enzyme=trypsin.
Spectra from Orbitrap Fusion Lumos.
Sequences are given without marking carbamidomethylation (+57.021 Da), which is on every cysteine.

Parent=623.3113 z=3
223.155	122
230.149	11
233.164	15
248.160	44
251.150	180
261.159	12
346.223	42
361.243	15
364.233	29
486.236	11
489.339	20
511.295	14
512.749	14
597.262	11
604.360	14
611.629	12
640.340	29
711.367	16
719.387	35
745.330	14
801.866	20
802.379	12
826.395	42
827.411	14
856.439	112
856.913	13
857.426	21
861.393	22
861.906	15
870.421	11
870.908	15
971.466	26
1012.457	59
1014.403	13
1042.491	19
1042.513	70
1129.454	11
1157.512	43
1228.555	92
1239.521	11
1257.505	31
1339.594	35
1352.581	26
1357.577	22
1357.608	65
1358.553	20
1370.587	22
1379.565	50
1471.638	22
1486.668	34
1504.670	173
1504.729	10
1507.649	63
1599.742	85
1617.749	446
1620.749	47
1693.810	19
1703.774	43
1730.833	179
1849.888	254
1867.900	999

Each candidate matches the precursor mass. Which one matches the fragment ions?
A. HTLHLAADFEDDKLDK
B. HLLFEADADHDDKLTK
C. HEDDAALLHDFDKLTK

HLLFEADADHDDKLTK, labeled B. Count of matched b and y ions: 2 for A, 22 for B and 8 for C.

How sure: 0.99
Peaks accounted for: 223.155 (a2); 230.149 (y2-H2O); 248.160 (y2); 251.150 (b2); 346.223 (b3-H2O); 361.243 (y3); 364.233 (b3); 486.236 (y8(2+)); 489.339 (y4); 511.295 (b4); 512.749 (y9-H2O(2+)); 604.360 (y5); 640.340 (b5); 711.367 (b6); 719.387 (y6); 745.330 (b13-H2O(2+)); 801.866 (b14-H2O(2+)); 802.379 (b14-NH3(2+)); 826.395 (b7); 856.439 (y7); 856.913 (y15-H2O(2+)); 857.426 (y15-NH3(2+)); 861.393 (b15(2+)); 971.466 (y8); 1012.457 (b9); 1042.513 (y9); 1157.512 (y10); 1228.555 (y11); 1339.594 (y12-H2O); 1357.608 (y12); 1379.565 (b12); 1486.668 (y13-H2O); 1504.670 (y13); 1507.649 (b13); 1599.742 (y14-H2O); 1617.749 (y14); 1620.749 (b14); 1703.774 (b15-H2O); 1730.833 (y15); 1867.900 (p)